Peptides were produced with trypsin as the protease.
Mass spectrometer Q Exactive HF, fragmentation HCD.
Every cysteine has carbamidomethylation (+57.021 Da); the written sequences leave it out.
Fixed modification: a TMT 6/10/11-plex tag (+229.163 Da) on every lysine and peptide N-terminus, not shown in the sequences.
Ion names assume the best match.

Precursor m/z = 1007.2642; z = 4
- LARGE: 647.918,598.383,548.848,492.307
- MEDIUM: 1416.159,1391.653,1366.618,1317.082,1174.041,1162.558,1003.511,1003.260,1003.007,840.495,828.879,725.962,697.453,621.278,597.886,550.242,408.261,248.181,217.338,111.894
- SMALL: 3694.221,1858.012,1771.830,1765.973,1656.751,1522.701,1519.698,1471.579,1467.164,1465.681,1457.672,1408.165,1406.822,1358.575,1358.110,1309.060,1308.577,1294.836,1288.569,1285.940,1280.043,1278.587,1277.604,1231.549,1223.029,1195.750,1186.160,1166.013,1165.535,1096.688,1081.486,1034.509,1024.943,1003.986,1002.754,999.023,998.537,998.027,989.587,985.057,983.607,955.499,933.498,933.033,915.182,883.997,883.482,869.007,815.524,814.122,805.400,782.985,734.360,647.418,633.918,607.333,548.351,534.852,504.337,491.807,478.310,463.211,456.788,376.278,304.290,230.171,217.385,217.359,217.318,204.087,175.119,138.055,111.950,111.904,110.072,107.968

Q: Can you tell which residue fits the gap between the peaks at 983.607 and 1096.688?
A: The two peaks differ by 113.081; this matches leucine or isoleucine (L/I), residue mass 113.084.

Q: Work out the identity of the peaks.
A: y1+ +R (175.12); y3+ +CQ (463.21); y4+ +S (550.24); y5+ +A (621.28); y6+ +L (734.36); y7+ +A (805.40); y9+ +TQ (1034.51); y11+ +GA (1162.56); y12+ +D (1277.60); y13+ +N (1391.65); y14+ +Q (1519.70); y15+ +H (1656.75); y15++ (828.88); y18++ +NYD (1024.94); y19++ +I (1081.49); y21++ +GQ (1174.04); y22++ +N[Deamidated] (1231.55); y23++ +N (1288.57); y24++ +G (1317.08); y25++ +V (1366.62); y26++ +V (1416.16); y27++ +V (1465.68); b3+ +KNN (815.52); b3++ (408.26); b4++ +P (456.79); b5+ +A (983.61); b5++ (492.31); b6+ +I (1096.69); b6++ (548.85); b7+ +V (1195.75); b7++ (598.38); b8+ +V (1294.84); b8++ (647.92); b9++ +V (697.45); b10++ +G (725.96); b11++ +N (782.99); b12++ +N[Deamidated] (840.50); b13++ +G (869.01); b14++ +Q (933.03); b15++ +I (989.59); b22+++ (955.50); y21-NH3++ (1165.54); y22-NH3++ (1223.03); y23-NH3++ (1280.04); y24-NH3++ (1308.58); y25-NH3++ (1358.11); prec-H2O++++ (1002.75); prec-NH3++++ (1003.01); Imm-H (110.07); cleaved tag (230.17); prec-NH3++++ isotope (1003.26); prec-NH3++++ 2nd isotope (1003.51)

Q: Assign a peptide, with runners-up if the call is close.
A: KNNPAIVVVGNN[Deamidated]GQINYDHQNDGATQALASCQR
Conf.: 99%

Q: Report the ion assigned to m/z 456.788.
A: The signal at m/z 456.788 is annotated b4++: the first 4 residues (KNNP), charge 2+.

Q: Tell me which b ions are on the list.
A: b3, b4, b5, b6, b7, b8, b9, b10, b11, b12, b13, b14, b15 and b22.